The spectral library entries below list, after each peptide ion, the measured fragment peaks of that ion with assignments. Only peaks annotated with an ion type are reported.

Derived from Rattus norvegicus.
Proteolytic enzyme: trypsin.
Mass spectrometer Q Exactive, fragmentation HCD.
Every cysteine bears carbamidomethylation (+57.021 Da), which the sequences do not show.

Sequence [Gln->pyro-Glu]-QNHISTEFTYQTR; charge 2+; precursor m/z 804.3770
175.12 = 8 <y1>
223.16 = 4 <int. HI-28>
251.15 = 3 <int. HI>
276.17 = 4 <y2>
335.15 = 24 <a3>
345.13 = 3 <b3-18>
346.11 = 5 <b3-17>
363.14 = 100 <b3>
404.23 = 4 <y3>
448.23 = 28 <a4>
459.20 = 3 <b4-17>
476.23 = 28 <b4>
563.26 = 11 <b5>
567.29 = 6 <y4>
646.30 = 3 <b6-18>
668.34 = 7 <y5>
793.34 = 3 <b7>
795.87 = 4 <precursor-17^2+>
815.40 = 13 <y6>
944.45 = 11 <y7>
1045.49 = 20 <y8>
1132.53 = 86 <y9>
1245.61 = 18 <y10>
Estimated probability: 99%